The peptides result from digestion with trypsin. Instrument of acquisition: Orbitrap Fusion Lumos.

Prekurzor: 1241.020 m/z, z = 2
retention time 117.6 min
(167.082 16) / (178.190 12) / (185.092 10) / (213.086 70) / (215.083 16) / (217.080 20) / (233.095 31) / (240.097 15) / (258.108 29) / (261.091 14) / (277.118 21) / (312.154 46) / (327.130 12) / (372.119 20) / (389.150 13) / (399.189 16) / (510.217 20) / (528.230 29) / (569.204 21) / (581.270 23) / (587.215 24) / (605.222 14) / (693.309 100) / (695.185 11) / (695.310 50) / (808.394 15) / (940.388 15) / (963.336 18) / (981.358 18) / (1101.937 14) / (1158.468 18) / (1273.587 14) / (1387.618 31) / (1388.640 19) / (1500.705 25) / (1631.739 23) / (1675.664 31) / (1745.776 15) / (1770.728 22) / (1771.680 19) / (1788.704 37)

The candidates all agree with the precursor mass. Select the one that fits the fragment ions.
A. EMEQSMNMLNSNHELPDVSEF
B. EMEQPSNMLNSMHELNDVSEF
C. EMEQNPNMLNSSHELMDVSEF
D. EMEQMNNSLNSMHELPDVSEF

A

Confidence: 99%
Fragment annotation: y_6 (693.31); internal PD (213.09); internal PDV (312.15); b_15 (1788.70); b_14 (1675.66); y_12 (1387.62); a_2 (233.10); internal EQ (258.11); internal PDVSE (528.23); y_13 (1500.71); b_5-18 (587.22); y_14 (1631.74); b_15-18 (1770.73); y_2-18 (277.12); internal SE (217.08); b_3-18 (372.12); b_15-17 (1771.68); b_20^2 (1158.47); b_8 (981.36); b_8-18 (963.34); internal PDVS (399.19); internal EQ-18 (240.10); y_15 (1745.78); b_2 (261.09); y_11 (1273.59); b_5 (605.22); internal MEQ (389.15); internal PD-28 (185.09)